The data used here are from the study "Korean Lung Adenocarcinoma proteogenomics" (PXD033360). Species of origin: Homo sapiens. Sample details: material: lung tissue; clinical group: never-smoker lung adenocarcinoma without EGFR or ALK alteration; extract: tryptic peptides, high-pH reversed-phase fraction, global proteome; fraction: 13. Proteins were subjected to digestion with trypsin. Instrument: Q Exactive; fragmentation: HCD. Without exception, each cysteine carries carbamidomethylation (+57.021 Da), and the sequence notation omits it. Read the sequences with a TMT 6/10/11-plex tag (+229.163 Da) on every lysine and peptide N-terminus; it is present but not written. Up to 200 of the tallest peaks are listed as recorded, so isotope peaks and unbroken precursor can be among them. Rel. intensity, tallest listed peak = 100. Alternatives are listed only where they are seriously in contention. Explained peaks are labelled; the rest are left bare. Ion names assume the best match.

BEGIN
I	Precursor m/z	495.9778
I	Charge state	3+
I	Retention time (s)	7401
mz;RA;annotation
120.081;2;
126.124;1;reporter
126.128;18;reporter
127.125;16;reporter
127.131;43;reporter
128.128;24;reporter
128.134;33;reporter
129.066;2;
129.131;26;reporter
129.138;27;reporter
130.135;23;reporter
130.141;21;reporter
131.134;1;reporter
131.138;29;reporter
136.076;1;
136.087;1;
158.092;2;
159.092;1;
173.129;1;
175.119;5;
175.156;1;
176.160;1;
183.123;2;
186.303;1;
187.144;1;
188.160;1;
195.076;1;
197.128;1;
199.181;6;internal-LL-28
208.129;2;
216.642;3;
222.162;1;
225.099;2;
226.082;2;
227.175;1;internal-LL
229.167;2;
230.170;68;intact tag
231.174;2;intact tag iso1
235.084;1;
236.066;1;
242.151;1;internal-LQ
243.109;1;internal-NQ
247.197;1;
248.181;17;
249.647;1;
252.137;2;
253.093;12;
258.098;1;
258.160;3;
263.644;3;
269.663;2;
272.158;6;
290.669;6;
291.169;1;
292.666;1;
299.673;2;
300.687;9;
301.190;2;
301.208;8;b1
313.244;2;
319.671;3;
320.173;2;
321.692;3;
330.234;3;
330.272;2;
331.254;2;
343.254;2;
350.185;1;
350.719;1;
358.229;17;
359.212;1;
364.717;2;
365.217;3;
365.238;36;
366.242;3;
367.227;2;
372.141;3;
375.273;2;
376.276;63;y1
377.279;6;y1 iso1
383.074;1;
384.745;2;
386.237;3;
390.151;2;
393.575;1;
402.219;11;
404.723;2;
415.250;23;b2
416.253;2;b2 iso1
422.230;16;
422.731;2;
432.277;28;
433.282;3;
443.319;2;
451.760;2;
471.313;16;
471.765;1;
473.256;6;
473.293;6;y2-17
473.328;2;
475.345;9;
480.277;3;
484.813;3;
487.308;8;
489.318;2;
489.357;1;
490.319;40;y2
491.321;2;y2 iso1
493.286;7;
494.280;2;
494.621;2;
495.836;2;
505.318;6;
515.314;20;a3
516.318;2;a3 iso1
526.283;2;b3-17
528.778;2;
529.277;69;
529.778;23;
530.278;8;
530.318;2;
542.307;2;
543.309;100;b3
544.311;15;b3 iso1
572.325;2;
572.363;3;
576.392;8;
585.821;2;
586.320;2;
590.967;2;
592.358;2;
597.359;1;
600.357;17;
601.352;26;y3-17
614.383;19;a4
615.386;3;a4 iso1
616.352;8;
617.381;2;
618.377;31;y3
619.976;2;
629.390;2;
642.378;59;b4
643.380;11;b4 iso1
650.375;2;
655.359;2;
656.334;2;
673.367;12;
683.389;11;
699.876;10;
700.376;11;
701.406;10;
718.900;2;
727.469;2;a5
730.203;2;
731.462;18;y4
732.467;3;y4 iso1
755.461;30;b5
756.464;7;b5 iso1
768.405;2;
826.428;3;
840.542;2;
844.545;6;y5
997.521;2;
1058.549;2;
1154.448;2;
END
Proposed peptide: ANQVLLQNK, confident
Calculated monoisotopic mass: 1484.9081 Da | Precursor mass error: +2.4 ppm | Backbone bonds with an ion: 8 of 8 | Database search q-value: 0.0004 | Protein match: BRCA1-associated protein (BRAP, Q7Z569) | Taxon: Homo sapiens | Measured neutral mass: 1484.912 Da